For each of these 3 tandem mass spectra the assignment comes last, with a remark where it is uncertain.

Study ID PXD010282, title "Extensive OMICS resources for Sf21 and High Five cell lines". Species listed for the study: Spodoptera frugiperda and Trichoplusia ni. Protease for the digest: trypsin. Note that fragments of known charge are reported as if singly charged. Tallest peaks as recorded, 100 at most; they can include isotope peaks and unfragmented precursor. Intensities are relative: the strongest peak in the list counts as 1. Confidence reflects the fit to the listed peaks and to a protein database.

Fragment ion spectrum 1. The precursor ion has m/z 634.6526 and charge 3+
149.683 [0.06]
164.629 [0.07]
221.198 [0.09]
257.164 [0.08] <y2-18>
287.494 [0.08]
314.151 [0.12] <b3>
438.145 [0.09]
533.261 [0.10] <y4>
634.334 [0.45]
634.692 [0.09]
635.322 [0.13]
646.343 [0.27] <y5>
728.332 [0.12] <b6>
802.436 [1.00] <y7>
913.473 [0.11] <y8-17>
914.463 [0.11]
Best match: QNAWVEMLQGVLEEQK, probable
Modified residues: none
Calculated monoisotopic mass: 1900.9353 Da
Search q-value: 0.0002
Protein's organism: Trichoplusia ni

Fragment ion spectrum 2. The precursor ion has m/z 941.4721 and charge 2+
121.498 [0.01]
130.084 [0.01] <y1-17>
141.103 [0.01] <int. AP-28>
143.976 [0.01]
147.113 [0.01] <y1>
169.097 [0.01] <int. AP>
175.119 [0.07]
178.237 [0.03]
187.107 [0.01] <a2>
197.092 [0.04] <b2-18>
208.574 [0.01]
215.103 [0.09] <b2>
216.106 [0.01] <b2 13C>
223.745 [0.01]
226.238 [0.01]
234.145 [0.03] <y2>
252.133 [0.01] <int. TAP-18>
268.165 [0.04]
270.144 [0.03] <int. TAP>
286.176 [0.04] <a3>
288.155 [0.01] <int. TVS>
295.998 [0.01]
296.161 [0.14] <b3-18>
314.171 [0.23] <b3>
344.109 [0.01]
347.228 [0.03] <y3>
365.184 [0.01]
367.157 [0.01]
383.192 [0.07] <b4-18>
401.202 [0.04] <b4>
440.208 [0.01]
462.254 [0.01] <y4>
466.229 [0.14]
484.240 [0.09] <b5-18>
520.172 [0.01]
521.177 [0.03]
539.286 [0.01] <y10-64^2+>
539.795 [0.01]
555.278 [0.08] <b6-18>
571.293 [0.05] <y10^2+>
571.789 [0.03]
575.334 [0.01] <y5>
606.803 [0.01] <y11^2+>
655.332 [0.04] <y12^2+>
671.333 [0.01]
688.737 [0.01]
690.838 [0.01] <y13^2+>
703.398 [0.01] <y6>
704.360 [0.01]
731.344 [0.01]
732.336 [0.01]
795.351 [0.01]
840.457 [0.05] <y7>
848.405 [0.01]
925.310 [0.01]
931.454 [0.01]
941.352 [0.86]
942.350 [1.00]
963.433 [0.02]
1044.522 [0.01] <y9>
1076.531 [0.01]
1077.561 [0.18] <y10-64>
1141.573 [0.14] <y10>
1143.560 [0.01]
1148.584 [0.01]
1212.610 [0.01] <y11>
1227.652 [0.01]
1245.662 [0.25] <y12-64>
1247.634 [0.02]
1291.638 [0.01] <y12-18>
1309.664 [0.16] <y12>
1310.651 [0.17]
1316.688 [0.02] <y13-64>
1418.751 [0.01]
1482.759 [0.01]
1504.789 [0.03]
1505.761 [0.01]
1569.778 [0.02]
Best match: (ac)-ATVSTAPAPGM(ox)HQIDLSK, confident
Modified residues: acetylation on the N-terminus and oxidation on M11
Calculated monoisotopic mass: 1880.9302 Da
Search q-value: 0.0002
Protein's organism: Trichoplusia ni

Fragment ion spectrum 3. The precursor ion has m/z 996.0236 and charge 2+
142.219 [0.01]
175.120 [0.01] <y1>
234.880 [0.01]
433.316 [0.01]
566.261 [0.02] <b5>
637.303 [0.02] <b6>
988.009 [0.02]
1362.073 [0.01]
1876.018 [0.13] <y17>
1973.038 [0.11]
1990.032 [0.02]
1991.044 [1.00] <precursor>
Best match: DLHEAALSALQARPNTQR, possible